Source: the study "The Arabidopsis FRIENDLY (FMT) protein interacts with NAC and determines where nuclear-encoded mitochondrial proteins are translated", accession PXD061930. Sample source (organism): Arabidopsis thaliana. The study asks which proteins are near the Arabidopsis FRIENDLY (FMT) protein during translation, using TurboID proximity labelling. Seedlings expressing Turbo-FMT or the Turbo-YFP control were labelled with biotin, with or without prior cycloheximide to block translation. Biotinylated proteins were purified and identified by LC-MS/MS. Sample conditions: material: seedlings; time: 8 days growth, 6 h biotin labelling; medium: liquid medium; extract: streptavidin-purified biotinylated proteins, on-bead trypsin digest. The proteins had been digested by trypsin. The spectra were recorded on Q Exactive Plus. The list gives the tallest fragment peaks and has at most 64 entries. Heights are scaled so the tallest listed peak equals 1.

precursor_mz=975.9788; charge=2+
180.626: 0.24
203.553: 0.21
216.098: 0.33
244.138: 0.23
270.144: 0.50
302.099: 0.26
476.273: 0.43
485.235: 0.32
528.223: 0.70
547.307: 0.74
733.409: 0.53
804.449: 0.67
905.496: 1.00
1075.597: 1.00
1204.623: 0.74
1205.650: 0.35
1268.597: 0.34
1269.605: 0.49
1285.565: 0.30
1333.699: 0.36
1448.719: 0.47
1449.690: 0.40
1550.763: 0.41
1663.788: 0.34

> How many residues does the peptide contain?
The peptide is 19 residues long.

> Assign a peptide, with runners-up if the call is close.
SSINTDEEVATASVASEIK, probability 0.99

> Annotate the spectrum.
y9 at 905.496; y11 at 1075.597; y12 at 1204.623; y5 at 547.307; y8 at 804.449; y7 at 733.409; b3-H2O at 270.144; y14 at 1448.719; y4 at 476.273; y13 at 1333.699; y16 at 1663.788; int NT at 216.098; b5-H2O at 485.235

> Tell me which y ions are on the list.
y4, y5, y7, y8, y9, y11, y12, y13, y14 and y16.

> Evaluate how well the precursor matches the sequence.
The mass error is +0.1 ppm, as the calculated m/z is 975.9787.

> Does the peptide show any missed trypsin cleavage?
There are none.